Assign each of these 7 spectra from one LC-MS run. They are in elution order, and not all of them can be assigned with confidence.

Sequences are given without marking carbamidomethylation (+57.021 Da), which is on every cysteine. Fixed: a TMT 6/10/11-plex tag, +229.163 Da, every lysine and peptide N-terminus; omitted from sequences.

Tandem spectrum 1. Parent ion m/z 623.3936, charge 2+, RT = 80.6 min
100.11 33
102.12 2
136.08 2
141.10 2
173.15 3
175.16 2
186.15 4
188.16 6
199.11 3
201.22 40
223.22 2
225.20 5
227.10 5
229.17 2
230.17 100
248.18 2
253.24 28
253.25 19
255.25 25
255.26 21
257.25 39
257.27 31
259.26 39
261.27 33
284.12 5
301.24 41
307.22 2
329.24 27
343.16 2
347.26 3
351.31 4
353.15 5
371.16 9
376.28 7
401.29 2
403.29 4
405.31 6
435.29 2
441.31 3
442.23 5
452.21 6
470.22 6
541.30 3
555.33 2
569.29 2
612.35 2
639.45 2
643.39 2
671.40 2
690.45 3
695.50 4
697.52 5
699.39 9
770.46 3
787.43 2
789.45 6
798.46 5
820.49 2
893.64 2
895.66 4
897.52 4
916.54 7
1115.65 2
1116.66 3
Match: not identified

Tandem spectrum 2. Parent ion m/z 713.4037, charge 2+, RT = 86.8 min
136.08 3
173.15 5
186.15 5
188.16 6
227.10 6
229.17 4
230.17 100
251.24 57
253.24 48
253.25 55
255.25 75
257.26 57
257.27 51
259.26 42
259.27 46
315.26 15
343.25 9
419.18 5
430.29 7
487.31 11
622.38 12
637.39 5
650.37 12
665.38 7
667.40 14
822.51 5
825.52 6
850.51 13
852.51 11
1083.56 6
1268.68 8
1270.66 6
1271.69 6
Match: ISGYKPESS 65%; or something unlisted 35%
Fragment matches: 136.08 [Imm-Y]; 230.17 [tag ion]; 315.26 [a1]; 343.25 [b1]; 419.18 [y4]; 430.29 [b2]; 487.31 [b3]; 622.38 [a4]; 650.37 [b4]; 1083.56 [y8]

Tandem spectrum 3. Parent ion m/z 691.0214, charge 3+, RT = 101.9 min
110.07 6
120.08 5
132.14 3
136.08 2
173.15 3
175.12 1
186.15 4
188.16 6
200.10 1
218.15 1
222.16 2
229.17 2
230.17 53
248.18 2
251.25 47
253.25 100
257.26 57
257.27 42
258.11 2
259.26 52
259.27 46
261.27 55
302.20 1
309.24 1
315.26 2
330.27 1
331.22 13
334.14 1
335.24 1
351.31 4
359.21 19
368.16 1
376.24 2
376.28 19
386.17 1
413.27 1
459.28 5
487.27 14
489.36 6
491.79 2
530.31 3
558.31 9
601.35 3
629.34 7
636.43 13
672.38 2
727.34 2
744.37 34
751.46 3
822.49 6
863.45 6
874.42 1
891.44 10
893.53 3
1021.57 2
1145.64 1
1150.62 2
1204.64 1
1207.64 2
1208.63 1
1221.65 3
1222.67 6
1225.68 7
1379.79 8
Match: unknown
Several fragments fit a peptide of similar m/z: EQAADFIK (2+), giving 376.28 [y1]; 487.27 [b2]; 489.36 [y2]; 558.31 [b3]; 629.34 [b4]; 636.43 [y3]; 744.37 [b5]; 751.46 [y4]; 822.49 [y5]; 891.44 [b6]; 893.53 [y6]

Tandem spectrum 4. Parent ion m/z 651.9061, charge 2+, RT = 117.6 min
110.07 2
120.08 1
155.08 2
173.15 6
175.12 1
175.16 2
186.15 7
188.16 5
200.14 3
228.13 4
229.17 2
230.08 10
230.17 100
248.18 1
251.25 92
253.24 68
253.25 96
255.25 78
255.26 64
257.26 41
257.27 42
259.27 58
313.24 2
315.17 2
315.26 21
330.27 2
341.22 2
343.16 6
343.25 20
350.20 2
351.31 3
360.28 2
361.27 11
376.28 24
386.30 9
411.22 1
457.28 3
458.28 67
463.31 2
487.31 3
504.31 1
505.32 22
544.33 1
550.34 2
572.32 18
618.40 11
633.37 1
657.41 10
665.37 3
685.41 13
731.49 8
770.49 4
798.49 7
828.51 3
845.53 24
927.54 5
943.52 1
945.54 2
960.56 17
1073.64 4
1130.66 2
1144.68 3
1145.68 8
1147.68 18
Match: LDNLIEK 95%
Protein: Synaptobrevin homolog YKT6 (MGAL_10B088148, A0A8B6HCS6) | Residues: 168-174 | Order not fixed by the main ion series: none
Fragment matches: 230.17 [tag ion]; 315.26 [a1]; 341.22 [internal NLI]; 343.16 [internal DNL]; 343.25 [b1]; 376.28 [y1]; 458.28 [b2]; 487.31 [y2-H2O]; 505.32 [y2]; 544.33 [a3]; 572.32 [b3]; 618.40 [y3]; 657.41 [a4]; 685.41 [b4]; 731.49 [y4]; 770.49 [a5]; 798.49 [b5]; 828.51 [y5-NH3]; 845.53 [y5]; 927.54 [b6]; 943.52 [y6-NH3]; 960.56 [y6]

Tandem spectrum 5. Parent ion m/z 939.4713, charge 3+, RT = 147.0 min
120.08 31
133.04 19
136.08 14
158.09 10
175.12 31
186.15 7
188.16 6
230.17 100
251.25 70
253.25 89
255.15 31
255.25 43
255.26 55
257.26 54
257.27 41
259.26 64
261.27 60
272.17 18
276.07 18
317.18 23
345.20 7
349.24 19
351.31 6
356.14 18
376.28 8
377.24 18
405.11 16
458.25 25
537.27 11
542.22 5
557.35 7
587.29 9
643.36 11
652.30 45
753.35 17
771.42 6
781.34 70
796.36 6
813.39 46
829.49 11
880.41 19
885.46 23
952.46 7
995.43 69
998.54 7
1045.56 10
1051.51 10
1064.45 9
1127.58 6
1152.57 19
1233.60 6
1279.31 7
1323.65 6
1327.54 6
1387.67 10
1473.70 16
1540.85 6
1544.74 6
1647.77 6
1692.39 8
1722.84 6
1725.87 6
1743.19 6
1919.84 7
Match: no reliable match

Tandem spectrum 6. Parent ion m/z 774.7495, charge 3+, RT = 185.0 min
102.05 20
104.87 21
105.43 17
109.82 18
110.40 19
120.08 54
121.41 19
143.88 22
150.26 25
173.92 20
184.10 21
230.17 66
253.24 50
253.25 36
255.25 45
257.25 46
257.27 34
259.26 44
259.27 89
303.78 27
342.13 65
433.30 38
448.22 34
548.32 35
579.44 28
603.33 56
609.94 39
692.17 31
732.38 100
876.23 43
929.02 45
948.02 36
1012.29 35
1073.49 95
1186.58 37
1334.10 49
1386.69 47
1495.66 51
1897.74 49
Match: ELMEPEDLFVQTIDGK 90%
Protein: Methylthioribulose-1-phosphate dehydratase (MGAL_10B056866, A0A8B6D6Q3) | Residues: 26-41 | Order not fixed by the main ion series: E1-M3, P5-D7, F9-I13, G15-K16
Fragment matches: 120.08 [Imm-F]; 230.17 [tag ion]; 342.13 [internal PED]; 433.30 [y2]; 548.32 [y3]; 603.33 [b3]; 732.38 [b4]; 1073.49 [b7]; 1186.58 [b8]

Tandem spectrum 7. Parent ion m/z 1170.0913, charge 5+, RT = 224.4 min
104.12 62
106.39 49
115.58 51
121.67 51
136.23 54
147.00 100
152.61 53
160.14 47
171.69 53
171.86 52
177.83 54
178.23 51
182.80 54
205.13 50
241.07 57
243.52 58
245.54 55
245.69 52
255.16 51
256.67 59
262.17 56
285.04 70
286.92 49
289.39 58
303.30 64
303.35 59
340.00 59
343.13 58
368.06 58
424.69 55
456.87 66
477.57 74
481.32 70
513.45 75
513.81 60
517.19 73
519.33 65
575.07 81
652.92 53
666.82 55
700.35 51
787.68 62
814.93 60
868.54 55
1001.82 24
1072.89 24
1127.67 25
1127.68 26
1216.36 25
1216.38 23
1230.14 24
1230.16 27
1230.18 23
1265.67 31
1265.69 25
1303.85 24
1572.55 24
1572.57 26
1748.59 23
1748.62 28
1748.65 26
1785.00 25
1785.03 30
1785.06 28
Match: not identified

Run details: Biological source: Mytilus galloprovincialis. Conditions of this sample: material: oocytes; multiplexed conditions: seawater control, DMSO 1.5 M, ethylene glycol 1.5 M, each cryoprotectant with flash freezing or monitored slow freezing; fraction: 4. Protease for the digest: trypsin. Data were collected on LTQ Orbitrap Elite.